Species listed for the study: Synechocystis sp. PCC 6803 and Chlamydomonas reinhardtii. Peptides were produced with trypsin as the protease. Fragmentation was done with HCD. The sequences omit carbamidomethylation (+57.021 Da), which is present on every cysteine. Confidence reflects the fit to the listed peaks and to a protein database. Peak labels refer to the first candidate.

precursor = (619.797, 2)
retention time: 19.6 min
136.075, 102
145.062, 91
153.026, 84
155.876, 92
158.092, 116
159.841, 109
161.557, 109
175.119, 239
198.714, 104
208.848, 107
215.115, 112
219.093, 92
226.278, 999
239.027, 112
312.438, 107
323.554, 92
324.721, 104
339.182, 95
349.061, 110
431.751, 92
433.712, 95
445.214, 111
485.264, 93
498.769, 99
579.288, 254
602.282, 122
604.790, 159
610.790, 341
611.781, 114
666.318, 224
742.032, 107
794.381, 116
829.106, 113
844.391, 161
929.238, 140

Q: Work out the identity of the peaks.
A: 136.075 Y immonium | 145.062 b2 | 158.092 y1-NH3 | 175.119 y1 | 215.115 y2-NH3 | 445.214 b5 | 579.288 y5 | 610.790 precursor-H2O(2+) | 666.318 y6 | 794.381 y7 | 844.391 b9

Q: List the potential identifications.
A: GSGSRQSPSYGR (99%)